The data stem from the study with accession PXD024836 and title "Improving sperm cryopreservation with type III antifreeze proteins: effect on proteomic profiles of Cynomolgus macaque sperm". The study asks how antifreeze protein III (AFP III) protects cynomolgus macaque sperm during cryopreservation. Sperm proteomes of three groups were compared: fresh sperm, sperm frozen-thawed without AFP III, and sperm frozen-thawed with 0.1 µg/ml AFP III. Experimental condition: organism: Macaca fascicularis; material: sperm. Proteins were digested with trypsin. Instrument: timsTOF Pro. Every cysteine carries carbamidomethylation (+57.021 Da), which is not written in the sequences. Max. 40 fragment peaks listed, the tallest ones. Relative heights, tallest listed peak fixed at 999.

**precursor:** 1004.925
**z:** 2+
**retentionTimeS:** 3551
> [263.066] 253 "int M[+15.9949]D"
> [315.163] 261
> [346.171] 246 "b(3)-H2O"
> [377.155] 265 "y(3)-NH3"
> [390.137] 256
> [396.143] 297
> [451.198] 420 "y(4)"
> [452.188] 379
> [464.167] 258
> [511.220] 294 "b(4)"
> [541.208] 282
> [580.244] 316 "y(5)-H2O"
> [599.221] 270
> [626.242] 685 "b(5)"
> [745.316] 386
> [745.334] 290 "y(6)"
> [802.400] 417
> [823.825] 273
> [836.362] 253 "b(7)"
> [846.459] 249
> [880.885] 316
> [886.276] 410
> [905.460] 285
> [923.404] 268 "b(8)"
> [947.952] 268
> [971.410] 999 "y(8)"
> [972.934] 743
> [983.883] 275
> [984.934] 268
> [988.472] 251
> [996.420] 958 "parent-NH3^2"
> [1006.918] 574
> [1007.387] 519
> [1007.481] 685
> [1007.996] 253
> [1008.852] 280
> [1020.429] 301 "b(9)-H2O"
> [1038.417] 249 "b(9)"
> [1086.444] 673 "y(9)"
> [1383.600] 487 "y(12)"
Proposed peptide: SYLM[+15.9949]DPISDPEFFGSCK (90%)
PTMs: oxidation on M4
Chemical formula: C89H129N19O30S2
Explained intensity: 45%
Cleavages seen: 7 of 16
Stretches of unproven order: S1-M4, P6-I7, P10-E11, G14-K17